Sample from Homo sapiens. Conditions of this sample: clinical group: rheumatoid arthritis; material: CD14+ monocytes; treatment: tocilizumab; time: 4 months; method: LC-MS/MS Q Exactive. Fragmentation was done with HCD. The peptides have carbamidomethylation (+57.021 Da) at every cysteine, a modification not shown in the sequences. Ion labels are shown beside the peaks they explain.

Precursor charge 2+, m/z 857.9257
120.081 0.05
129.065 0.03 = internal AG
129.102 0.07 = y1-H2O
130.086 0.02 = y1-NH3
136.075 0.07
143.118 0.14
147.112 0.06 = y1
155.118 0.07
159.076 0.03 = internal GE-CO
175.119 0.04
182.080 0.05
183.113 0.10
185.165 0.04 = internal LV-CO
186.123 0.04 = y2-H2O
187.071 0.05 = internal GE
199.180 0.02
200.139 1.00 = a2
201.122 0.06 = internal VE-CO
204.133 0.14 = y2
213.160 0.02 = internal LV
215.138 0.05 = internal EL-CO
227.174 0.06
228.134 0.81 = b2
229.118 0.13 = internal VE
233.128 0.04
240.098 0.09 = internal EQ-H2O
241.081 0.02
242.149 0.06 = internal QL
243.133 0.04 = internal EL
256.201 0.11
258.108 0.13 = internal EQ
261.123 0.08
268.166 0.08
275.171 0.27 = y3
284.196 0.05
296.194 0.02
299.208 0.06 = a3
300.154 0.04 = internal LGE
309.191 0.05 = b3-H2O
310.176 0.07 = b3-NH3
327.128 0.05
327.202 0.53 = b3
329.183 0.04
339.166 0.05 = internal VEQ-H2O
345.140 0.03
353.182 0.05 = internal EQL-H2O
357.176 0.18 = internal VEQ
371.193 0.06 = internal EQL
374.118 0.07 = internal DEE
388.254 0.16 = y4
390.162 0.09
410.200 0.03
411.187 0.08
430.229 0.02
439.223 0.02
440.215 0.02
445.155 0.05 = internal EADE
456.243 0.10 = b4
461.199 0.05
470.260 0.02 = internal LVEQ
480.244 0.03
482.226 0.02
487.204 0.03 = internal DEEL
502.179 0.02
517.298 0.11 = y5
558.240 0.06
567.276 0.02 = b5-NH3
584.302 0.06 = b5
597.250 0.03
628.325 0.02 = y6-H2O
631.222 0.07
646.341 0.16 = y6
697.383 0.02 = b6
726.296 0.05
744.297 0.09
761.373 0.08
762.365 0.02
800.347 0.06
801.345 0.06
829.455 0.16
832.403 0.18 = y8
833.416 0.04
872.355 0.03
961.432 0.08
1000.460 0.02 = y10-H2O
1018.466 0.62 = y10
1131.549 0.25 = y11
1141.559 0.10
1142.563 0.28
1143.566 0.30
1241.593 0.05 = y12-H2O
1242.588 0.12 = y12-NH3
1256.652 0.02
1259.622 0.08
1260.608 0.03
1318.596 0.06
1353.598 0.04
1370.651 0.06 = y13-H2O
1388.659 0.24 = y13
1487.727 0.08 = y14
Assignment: NLVEQLGEADEELAGK (99%)
Monoisotopic mass: 1713.8421 Da
Error: -3.1 ppm
Source protein: N-acylglucosamine 2-epimerase (RENBP, P51606)
Location: 197-212
Order not shown by the fragments: N1-L2, G7-E8, A9-D10